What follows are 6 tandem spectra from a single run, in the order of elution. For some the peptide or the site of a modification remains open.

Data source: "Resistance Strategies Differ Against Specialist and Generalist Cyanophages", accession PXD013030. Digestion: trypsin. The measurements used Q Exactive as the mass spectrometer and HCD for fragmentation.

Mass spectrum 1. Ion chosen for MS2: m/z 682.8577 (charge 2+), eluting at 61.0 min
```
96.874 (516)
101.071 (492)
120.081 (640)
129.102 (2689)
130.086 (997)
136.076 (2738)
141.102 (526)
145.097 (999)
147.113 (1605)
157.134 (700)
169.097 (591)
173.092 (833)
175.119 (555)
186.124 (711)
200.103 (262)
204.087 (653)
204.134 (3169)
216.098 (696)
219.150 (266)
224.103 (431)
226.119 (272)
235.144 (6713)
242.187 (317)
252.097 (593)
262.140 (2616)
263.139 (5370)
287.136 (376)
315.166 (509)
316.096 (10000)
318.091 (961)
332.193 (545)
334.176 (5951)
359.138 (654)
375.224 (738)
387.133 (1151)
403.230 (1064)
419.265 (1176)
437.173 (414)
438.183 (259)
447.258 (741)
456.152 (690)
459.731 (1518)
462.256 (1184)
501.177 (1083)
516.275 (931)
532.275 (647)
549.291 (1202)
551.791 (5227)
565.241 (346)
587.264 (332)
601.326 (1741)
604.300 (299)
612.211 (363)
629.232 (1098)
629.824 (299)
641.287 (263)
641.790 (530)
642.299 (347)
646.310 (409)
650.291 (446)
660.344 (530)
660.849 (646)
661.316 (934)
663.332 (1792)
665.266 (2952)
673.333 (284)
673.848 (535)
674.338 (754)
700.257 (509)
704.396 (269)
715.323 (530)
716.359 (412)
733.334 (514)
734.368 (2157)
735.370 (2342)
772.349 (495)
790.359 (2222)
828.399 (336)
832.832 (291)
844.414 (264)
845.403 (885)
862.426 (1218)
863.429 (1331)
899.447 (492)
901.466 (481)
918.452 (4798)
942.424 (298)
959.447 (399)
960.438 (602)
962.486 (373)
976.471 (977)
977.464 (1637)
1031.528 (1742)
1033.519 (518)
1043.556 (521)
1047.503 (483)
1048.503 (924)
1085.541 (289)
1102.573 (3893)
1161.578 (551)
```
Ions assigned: nothing assigned
Putative peptide: unassigned
Precursor neutral mass: 1363.701 Da

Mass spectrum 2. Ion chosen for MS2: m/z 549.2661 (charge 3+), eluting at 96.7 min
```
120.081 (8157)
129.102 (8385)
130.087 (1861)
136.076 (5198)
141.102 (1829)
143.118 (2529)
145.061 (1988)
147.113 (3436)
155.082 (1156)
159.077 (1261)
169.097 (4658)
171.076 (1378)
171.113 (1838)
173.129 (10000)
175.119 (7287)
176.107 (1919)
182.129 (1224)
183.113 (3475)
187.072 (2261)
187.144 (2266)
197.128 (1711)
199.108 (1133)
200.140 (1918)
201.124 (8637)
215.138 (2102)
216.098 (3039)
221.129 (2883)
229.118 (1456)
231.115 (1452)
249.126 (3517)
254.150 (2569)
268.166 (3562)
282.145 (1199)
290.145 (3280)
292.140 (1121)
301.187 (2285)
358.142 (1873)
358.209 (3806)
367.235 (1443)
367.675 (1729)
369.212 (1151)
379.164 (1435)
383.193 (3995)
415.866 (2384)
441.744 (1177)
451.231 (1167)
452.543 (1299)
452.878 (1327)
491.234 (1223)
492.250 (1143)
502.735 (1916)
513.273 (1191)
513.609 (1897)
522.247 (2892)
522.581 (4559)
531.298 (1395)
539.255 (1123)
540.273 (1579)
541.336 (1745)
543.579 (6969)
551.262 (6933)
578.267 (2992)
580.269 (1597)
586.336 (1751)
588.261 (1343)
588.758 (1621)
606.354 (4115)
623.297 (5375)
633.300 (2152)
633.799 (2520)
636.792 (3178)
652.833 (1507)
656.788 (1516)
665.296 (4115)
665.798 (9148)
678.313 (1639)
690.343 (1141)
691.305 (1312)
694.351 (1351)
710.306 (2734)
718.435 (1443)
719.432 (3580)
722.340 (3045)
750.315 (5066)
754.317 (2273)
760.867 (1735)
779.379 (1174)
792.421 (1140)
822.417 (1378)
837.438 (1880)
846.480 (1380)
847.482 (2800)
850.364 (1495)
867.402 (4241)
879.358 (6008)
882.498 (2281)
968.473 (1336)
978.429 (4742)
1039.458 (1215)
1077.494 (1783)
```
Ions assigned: y1 +R = 175.119, y3 +YH(ox) = 491.234, y4 +S = 578.267, y6 +GD = 750.315, y7 +E = 879.358, y8 +V = 978.429, y9 +V = 1077.494, y9²⁺ = 539.255, y11²⁺ +PA = 623.297, b2 +EG = 187.072, b3-H2O = 282.145, b4-H2O = 383.193, a2 = 159.077, Y immonium = 136.076
Putative peptide: EGITPAVVEGDSYH(ox)R - favoured
Precursor neutral mass: 1644.776 Da

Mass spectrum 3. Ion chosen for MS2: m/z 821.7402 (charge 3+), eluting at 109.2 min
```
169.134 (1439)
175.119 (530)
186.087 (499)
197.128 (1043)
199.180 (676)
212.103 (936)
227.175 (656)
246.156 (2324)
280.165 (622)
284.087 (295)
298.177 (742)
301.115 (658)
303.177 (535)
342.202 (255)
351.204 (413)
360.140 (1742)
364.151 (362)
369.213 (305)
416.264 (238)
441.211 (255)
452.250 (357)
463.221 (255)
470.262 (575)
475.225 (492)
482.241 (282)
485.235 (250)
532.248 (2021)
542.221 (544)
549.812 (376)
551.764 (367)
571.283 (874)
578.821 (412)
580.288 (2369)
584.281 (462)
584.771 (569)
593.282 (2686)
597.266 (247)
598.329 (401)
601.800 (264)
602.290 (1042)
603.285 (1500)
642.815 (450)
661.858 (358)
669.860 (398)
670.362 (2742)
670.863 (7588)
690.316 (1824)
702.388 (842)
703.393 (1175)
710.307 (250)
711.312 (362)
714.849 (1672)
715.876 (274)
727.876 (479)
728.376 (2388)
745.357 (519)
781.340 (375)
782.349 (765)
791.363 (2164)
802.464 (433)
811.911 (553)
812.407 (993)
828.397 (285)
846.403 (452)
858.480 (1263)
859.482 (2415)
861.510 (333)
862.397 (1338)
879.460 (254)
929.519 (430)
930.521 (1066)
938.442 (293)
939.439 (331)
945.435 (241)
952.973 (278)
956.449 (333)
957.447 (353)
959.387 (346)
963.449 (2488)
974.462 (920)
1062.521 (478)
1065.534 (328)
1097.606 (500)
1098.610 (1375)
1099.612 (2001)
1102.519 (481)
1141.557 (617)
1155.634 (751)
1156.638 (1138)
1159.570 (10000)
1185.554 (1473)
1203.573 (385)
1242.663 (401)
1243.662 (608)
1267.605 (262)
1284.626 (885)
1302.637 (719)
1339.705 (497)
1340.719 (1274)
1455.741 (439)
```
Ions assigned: y1 +R = 175.119, y2 +A = 246.156, y5 +GGD = 475.225, y6 +G = 532.248, y7 +A = 603.285, y8 +S = 690.316, y9 +T = 791.363, y10 +A = 862.397, y11 +T = 963.449, y12 +V = 1062.521, y13 +P = 1159.570, y13²⁺ = 580.288, b2 +IL = 227.175, b3 +D = 342.202, b4 +Q = 470.262, b6 +QM(ox) = 745.357, b7 +T = 846.403, b8 +Q = 974.462, b9 +Q = 1102.519, b10 +T = 1203.573, b11 +V = 1302.637, y11-H2O = 945.435, y13-H2O = 1141.557, y13-H2O²⁺ = 571.283, b4-H2O = 452.250, b7-H2O = 828.397, b8-H2O = 956.449, b10-H2O = 1185.554, b11-H2O = 1284.626, a2 = 199.180, int. VP-CO = 169.134, int. AGG = 186.087, int. VP = 197.128, int. TVP-H2O = 280.165, int. TVP = 298.177, int. GGDA = 301.115, int. PVTA = 369.213, int. LDQQ = 485.235, b8-H2O M+1 = 957.447
Putative peptide: ILDQQM(ox)TQQTVPVTATSAGGGDAR selected as M+2 - secure
Mods: oxidation on M6 | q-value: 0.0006 | Precursor neutral mass: 2462.199 Da (M+2 peak) | Residues the ladder does not order: Q5-M6, G20-D22

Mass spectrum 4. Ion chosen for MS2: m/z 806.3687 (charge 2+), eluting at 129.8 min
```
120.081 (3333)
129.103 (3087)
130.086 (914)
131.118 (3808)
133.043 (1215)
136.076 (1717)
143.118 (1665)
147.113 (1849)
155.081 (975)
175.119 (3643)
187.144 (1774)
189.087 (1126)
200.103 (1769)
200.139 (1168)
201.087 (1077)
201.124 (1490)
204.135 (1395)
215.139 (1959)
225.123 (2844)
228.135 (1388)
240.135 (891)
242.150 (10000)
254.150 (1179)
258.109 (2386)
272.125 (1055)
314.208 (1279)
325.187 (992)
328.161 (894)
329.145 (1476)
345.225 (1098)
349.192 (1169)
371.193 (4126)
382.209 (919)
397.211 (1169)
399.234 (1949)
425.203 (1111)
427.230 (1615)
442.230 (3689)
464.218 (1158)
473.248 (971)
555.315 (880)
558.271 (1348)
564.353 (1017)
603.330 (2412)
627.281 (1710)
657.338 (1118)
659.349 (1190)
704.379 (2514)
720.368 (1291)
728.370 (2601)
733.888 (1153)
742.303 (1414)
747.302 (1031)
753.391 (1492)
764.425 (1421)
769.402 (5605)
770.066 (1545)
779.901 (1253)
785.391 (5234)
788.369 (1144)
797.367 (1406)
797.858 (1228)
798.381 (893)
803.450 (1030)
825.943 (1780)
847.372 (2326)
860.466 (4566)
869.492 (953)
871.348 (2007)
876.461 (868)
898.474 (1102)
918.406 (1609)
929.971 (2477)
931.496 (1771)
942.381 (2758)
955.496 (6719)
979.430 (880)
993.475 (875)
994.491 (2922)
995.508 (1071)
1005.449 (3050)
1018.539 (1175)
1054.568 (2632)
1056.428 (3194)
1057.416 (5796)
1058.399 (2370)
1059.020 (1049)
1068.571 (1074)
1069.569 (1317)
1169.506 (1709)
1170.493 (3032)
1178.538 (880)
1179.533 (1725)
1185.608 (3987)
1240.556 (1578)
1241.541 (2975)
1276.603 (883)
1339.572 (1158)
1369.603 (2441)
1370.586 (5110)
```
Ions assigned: y1 +K = 147.113, y3 +AM = 349.192, y4 +D = 464.218, y5 +Y = 627.281, y6 +D = 742.303, y7 +E = 871.348, y8 +A = 942.381, y9 +N(deam) = 1057.416, y10 +I = 1170.493, y11 +A = 1241.541, y12 +E = 1370.586, b2 +LQ = 242.150, b3 +E = 371.193, b4 +A = 442.230, b5 +I = 555.315, y1-H2O = 129.103, y1-NH3 = 130.086, b2-NH3 = 225.123, b4-NH3 = 425.203, parent-H2O²⁺ = 797.367, parent-NH3²⁺ = 797.858, int. QEA = 329.145, Y immonium = 136.076
Putative peptide: LQEAIN(deam)AEDYDAMK - secure
Mods: deamidation on N6 | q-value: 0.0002 | Precursor neutral mass: 1610.723 Da | Residues the ladder does not order: L1-Q2, A12-M13

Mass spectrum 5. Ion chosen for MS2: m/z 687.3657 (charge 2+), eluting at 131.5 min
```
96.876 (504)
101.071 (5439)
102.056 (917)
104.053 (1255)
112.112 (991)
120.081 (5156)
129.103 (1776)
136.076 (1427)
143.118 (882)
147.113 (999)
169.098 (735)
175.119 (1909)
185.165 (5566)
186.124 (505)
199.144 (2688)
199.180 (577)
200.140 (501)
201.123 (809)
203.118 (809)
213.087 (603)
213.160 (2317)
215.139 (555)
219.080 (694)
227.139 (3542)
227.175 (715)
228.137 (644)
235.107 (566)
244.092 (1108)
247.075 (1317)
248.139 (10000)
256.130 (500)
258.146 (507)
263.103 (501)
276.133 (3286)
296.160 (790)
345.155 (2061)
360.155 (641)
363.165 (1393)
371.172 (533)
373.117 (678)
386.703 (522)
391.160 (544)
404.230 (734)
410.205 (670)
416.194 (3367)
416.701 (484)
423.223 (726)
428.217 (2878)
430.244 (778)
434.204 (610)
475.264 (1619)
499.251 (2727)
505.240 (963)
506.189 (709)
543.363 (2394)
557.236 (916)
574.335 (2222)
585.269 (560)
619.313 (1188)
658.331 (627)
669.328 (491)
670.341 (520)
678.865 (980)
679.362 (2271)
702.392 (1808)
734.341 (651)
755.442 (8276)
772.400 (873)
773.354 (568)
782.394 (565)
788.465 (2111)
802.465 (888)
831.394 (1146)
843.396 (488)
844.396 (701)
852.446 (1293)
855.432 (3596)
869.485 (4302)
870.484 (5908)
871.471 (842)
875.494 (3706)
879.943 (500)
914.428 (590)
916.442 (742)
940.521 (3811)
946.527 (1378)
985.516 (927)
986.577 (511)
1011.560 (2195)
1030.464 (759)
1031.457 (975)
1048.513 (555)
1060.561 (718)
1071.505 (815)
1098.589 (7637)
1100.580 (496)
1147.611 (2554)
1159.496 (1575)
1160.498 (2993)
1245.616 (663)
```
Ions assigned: y1 +R = 175.119, y5 = 543.363, y7 +PD = 755.442, y8 +N = 869.485, y9 +A = 940.521, y10 +A = 1011.560, y11 +S = 1098.589, b2 +(cam)-AF = 276.133, b3 +S = 363.165, b4 +A = 434.204, b5 +A = 505.240, b3-H2O = 345.155, b4-H2O = 416.194, a1 = 101.071, a2 = 248.139, F immonium = 120.081
Putative peptide: (cam)-AFSAANPDAALIR - favoured
Precursor neutral mass: 1372.717 Da

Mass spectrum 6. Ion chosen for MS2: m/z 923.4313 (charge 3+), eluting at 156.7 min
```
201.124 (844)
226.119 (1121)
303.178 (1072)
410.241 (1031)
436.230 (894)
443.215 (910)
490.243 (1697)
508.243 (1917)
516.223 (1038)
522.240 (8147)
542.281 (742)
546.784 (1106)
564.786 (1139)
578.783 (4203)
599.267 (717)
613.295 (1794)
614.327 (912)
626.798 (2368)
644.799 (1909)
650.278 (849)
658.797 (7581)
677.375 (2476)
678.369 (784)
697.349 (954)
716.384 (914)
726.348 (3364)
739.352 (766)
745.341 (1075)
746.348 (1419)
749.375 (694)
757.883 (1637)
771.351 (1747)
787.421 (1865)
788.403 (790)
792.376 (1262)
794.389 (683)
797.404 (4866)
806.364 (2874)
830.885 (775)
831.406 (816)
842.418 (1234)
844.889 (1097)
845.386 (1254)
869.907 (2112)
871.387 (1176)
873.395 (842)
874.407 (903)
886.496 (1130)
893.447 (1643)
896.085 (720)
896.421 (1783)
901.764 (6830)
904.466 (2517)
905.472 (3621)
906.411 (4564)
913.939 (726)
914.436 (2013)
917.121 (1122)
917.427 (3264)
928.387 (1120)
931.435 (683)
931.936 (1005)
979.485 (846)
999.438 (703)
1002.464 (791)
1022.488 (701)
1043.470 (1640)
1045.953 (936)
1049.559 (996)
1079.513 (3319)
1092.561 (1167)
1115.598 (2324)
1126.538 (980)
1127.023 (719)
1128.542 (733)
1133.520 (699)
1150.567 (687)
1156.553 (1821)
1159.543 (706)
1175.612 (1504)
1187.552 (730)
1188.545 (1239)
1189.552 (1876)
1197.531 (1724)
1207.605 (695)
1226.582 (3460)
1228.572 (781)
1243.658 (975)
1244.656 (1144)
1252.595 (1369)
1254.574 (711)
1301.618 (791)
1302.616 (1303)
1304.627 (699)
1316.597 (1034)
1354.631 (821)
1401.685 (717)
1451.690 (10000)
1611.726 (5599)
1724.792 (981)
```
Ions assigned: y2 +QR = 303.178, y5 +INF = 677.375, y7 +TD = 893.447, y8 +E = 1022.488, y9 +G = 1079.513, y10 +F = 1226.582, y11 +Q = 1354.631, y12 +P = 1451.690, y12²⁺ = 726.348, y13 +C(cam) = 1611.726, y13²⁺ = 806.364, y14 +I = 1724.792, y15²⁺ +H = 931.435, y18²⁺ +YIN = 1126.538, b4 = 516.223, b6 +YI = 792.376, b7 +N = 906.411, b8 +H = 1043.470, b8²⁺ = 522.240, b9 +I = 1156.553, b9²⁺ = 578.783, b10 +C(cam) = 1316.597, b10²⁺ = 658.797, b12²⁺ +PQ = 771.351, b13²⁺ +F = 844.889, b14²⁺ +G = 873.395, b17²⁺ +ETD = 1045.953, b7-CH4SO = 842.418, b9-CH4SO = 1092.561, b10-CH4SO = 1252.595, b10-NH3²⁺ = 650.278, parent-CH4SO³⁺ = 901.764, parent-NH3³⁺ = 917.427, int. PQ = 226.119, b13²⁺ M+1 = 845.386, y15²⁺ M+1 = 931.936
Putative peptide: RM(ox)PDYINHIC(cam)PQFGETDINFQR selected as M+1 - probable; or RMP(ox)DYINHIC(cam)PQFGETDINFQR selected as M+1 - outside chance
The fragments leave the site open.
Mods: oxidation on M2 and carbamidomethylation on C10 | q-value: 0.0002 | Precursor neutral mass: 2767.272 Da (M+1 peak) | Residues the ladder does not order: R1-D4, Y5-I6, T16-D17, I18-F20, Q21-R22